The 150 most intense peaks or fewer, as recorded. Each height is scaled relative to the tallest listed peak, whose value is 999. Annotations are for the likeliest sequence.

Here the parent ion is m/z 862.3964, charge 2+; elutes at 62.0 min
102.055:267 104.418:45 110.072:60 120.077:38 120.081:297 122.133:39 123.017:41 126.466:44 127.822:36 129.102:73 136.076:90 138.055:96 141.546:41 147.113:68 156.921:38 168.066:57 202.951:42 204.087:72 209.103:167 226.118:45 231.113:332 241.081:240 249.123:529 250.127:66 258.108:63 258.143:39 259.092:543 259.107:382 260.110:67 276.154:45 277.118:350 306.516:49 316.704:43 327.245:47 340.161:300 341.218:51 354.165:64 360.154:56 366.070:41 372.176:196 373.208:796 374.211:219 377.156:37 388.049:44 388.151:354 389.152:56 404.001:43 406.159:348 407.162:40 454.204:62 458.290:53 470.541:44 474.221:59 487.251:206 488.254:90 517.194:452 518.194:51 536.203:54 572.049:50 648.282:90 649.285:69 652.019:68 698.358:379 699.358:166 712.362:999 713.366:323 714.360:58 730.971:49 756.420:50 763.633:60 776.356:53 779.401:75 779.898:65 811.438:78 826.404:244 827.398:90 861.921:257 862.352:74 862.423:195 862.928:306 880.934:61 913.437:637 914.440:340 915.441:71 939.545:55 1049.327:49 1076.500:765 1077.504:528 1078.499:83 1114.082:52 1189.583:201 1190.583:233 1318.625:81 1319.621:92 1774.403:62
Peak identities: a1+ at 102.055; F immonium at 120.081; y1-H2O+ at 129.102; Y immonium at 136.076; y1+ at 147.113; PQ internal at 226.118; EE-H2O internal at 241.081; a2+ at 249.123; a2+ isotope at 250.127; y2-H2O+ at 258.143; EE internal at 259.092; b2-H2O+ at 259.107; b2-H2O+ isotope at 260.110; y2+ at 276.154; b2+ at 277.118; NPQ internal at 340.161; EEL-H2O internal at 354.165; EEL internal at 372.176; y3+ at 373.208; y3+ isotope at 374.211; b3-H2O+ at 388.151; b3-H2O+ isotope at 389.152; b3+ at 406.159; b3+ isotope at 407.162; NPQN internal at 454.204; y4+ at 487.251; y4+ isotope at 488.254; b4-H2O+ at 517.194; b4-H2O+ isotope at 518.194; b5+ at 648.282; b5+ isotope at 649.285; y6+ at 712.362; y6+ isotope at 713.366; y7+ at 826.404; y8+ at 913.437; y8+ isotope at 914.440; y8+ 2nd isotope at 915.441; y9+ at 1076.500; y9+ isotope at 1077.504; y9+ 2nd isotope at 1078.499; y10+ at 1189.583; y10+ isotope at 1190.583; y11+ at 1318.625; y11+ isotope at 1319.621
Hits:
  EFEELYSNPQNPEK, probability 0.99
PTMs: none | Elemental formula: C76H110N18O28 | Calculated monoisotopic mass: 1722.7737 Da | Intensity explained: 73% | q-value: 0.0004 | From protein: Maltase-glucoamylase (MGAM, A0A3Q2LDB5) | Position in protein: 1425-1438 | Organism: Equus caballus | Neutral mass: 1722.778 Da | Residues whose order the peaks leave open: E1-F2, P9-Q10

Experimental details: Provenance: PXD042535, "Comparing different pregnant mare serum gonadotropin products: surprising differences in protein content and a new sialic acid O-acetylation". The material is from Equus caballus. Proteins were digested with trypsin. Note that the instrument was Q Exactive.